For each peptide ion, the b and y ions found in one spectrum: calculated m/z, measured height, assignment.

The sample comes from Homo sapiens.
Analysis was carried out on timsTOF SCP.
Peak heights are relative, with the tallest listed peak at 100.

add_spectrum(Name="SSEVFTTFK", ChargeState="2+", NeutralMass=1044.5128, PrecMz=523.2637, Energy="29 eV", mz=[304.11, 395.23, 403.18, 496.28, 643.34, 742.41, 871.46, 958.49], RelativeIntensity=[77, 67, 87, 8, 100, 83, 68, 69], ann=["b3", "y3", "b4", "y4", "y5", "y6", "y7", "y8"])

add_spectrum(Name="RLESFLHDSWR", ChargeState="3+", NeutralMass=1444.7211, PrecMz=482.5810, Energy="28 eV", mz=[350.66, 361.20, 399.24, 407.20, 442.24, 448.23, 486.27, 499.76, 524.25, 543.27, 563.26, 633.34, 636.31, 700.32, 746.42, 813.40, 960.47, 1176.54], RelativeIntensity=[42, 26, 31, 28, 34, 34, 30, 46, 29, 33, 100, 54, 27, 55, 23, 13, 7, 22], ann=["y5^2+", "y2", "b3", "y6^2+", "b7^2+", "y3", "b4", "b8^2+", "y8^2+", "b9^2+", "y4", "b5", "b10^2+", "y5", "b6", "y6", "y7", "y9"])

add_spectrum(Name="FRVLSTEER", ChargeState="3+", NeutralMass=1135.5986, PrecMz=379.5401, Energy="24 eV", mz=[403.25, 433.20, 495.27, 534.25, 621.28], RelativeIntensity=[55, 44, 8, 100, 98], ann=["b3", "y3", "y8^2+", "y4", "y5"])

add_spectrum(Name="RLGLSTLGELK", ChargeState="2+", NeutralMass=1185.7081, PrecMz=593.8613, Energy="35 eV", mz=[260.20, 327.21, 389.24, 440.30, 446.26, 527.33, 559.34, 628.38, 660.39, 741.46, 747.42, 798.48, 917.53, 927.53, 1030.61, 1040.61], RelativeIntensity=[43, 5, 22, 34, 49, 33, 15, 100, 25, 38, 38, 43, 31, 10, 39, 14], ann=["y2", "b3", "y3", "b4", "y4", "b5", "y5", "b6", "y6", "b7", "y7", "b8", "y9", "b9", "y10", "b10"])

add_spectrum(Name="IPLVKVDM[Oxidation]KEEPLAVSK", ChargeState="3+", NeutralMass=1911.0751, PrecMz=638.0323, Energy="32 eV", mz=[211.14, 404.25, 423.30, 500.79, 517.33, 574.30, 585.33, 614.39, 649.85, 681.35, 743.43, 794.93, 851.48, 872.47, 900.00, 1000.57], RelativeIntensity=[57, 60, 71, 76, 37, 27, 52, 53, 57, 100, 62, 50, 62, 6, 55, 39], ann=["b2", "y4", "b4", "y9^2+", "y5", "y10^2+", "b10^2+", "y6", "b11^2+", "y12^2+", "y7", "y14^2+", "y15^2+", "y8", "y16^2+", "y9"])

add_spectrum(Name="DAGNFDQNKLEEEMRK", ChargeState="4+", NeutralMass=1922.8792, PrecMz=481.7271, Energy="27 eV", mz=[303.21, 346.67, 358.14, 411.19, 434.25, 467.74, 505.20, 531.78, 563.30, 588.81, 652.84, 692.34, 710.35, 783.88, 821.38, 840.90, 934.47, 1176.60], RelativeIntensity=[28, 100, 37, 39, 23, 28, 30, 33, 30, 4, 39, 37, 33, 39, 24, 34, 13, 27], ann=["y2", "y5^2+", "b4", "y6^2+", "y3", "y7^2+", "b5", "y8^2+", "y4", "y9^2+", "y10^2+", "y5", "y11^2+", "y12^2+", "y6", "y13^2+", "y7", "y9"])

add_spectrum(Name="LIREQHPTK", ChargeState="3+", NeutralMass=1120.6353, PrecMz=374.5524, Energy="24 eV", mz=[248.16, 345.21, 383.28, 448.24, 504.78, 512.32, 640.38, 739.37, 777.44, 895.47], RelativeIntensity=[57, 62, 66, 62, 82, 43, 100, 17, 74, 38], ann=["y2", "y3", "b3", "y7^2+", "y8^2+", "b4", "b5", "y6", "b6", "y7"])